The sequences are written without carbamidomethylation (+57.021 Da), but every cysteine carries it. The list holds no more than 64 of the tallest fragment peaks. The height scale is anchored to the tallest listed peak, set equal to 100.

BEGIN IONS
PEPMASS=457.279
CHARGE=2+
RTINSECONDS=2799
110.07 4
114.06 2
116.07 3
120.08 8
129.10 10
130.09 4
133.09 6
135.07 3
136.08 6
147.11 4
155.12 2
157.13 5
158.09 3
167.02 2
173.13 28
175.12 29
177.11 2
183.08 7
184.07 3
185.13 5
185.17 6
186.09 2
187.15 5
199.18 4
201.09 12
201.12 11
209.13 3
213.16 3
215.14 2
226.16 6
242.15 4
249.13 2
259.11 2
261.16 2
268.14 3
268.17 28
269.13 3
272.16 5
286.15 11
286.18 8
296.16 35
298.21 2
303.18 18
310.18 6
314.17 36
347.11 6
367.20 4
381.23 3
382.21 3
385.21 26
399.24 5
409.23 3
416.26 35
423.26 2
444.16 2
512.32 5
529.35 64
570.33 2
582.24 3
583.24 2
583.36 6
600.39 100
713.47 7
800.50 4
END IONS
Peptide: (+42.01)-ASLALLQR
How sure: 0.99
Runners-up: n/a
Modifications: acetylation on the N-terminus
Formula: C40H72N12O12
Monoisotopic mass: 912.5393 Da
Intensity explained: 75%
Cleavages seen: 7 of 7
Organism: Homo sapiens
Peak identities: b1 = 114.06 | internal-LA-CO = 157.13 | y1-NH3 = 158.09 | internal-SL-CO = 173.13 | y1 = 175.12 | b2-H2O = 183.08 | internal-LA = 185.13 | b2 = 201.09 | internal-SL = 201.12 | internal-LQ = 242.15 | internal-SLA = 272.16 | y2-NH3 = 286.15 | a3 = 286.18 | b3-H2O = 296.16 | internal-LAL = 298.21 | y2 = 303.18 | b3 = 314.17 | b4-H2O = 367.20 | b4 = 385.21 | y3-NH3 = 399.24 | y3 = 416.26 | y4-NH3 = 512.32 | y4 = 529.35 | y5-NH3 = 583.36 | y5 = 600.39 | y6 = 713.47 | y7 = 800.50

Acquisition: Source organism: Homo sapiens. The data were collected using HCD fragmentation.